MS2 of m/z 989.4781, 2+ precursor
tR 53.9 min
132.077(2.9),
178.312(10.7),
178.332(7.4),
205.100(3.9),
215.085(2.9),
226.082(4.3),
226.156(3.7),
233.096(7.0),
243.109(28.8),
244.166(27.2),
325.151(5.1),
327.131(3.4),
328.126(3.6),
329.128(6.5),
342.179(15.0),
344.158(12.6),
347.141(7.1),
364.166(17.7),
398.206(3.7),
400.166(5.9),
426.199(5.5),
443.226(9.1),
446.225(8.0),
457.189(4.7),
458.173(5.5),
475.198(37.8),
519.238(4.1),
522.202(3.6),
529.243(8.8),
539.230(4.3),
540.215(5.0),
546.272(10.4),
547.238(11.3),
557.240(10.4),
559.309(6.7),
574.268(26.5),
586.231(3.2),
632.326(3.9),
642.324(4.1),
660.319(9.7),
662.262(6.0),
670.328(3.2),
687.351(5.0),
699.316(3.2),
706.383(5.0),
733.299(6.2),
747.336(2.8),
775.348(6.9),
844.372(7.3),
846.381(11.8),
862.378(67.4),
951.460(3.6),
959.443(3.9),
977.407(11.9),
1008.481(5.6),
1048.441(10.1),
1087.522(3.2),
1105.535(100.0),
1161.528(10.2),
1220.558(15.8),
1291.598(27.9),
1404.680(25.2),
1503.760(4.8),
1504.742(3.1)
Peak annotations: 244.166: y2 +PK | 446.225: y4 +SD | 559.309: y5 +I | 706.383: y6 +F | 951.460: y9 +GGM | 1008.481: y10 +G | 1105.535: y11 +P | 1220.558: y12 +D | 1291.598: y13 +A | 1404.680: y14 +I | 1503.760: y15 +V | 233.096: b2 +MT | 347.141: b3 +N | 475.198: b4 +Q | 574.268: b5 +V | 687.351: b6 +I | 226.156: y2-H2O | 1087.522: y11-H2O | 215.085: b2-H2O | 329.128: b3-H2O | 457.189: b4-H2O | 458.173: b4-NH3 | 557.240: b5-NH3 | 670.328: b6-NH3 | 205.100: a2 | 546.272: a5 | 243.109: int NQ | 327.131: int DPGG | 342.179: int NQV | 344.158: int TNQ | 400.166: int PGGGM | 443.226: int TNQV | 547.238: int PGGGMF
Peptide candidates:
1. MTNQVIADPGGGMFISDPK: 99%
Modifications: none | Monoisotopic mass: 1976.9336 Da | Precursor error: +4.1 ppm | Intensity explained: 64% | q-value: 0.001 | Measured neutral mass: 1976.942 Da | Order not shown by the fragments: M1-T2, G11-M13, S16-D17, P18-K19

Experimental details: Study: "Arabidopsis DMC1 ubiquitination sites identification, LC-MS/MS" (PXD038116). Recorded for this sample: organism: Arabidopsis thaliana; material: recombinant DMC1 protein purified from Escherichia coli; treatment: in vitro ubiquitination assay. Digestion of the proteins employed trypsin. Instrument of acquisition: Orbitrap Fusion Lumos.